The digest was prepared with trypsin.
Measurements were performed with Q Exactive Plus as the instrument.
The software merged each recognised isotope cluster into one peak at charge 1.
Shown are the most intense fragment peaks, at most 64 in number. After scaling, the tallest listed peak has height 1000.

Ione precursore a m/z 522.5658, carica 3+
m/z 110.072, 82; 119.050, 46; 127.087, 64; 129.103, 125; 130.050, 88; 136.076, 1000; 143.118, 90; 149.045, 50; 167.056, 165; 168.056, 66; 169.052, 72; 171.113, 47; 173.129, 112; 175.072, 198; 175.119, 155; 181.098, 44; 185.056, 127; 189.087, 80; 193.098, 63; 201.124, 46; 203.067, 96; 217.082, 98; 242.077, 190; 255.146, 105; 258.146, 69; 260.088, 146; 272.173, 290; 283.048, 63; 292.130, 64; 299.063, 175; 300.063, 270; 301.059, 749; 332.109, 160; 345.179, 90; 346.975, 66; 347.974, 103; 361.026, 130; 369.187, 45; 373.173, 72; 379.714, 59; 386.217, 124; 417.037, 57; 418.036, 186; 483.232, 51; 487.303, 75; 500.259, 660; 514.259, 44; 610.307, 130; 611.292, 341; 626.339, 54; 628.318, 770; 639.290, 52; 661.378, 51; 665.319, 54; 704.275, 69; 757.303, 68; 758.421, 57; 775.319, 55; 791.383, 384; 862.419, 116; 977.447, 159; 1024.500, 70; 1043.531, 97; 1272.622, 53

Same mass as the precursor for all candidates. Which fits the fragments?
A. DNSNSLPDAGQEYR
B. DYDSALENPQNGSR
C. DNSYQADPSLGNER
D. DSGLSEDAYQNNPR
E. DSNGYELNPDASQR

It's D: DSGLSEDAYQNNPR.

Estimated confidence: high, 99%
Fragment matches: 136.076 [immonium Y], 628.318 [y5], 500.259 [y4], 791.383 [y6], 611.292 [y5-NH3], 272.173 [y2], 175.072 [a2], 242.077 [b3-H2O], 332.109 [int(SED)], 977.447 [y8], 175.119 [y1], 260.088 [b3], 185.056 [b2-H2O], 386.217 [y3], 862.419 [y7], 173.129 [int(LS-CO)], 255.146 [y2-NH3], 217.082 [int(SE)], 203.067 [b2], 143.118 [int(GL-CO)], 345.179 [a4], 189.087 [int(SE-CO)], 373.173 [b4], 704.275 [b7], 258.146 [int(SGL)], 757.303 [b8-H2O], 292.130 [int(YQ)], 775.319 [b8], 483.232 [y4-NH3], 171.113 [int(GL)], 201.124 [int(LS)], 369.187 [y3-NH3]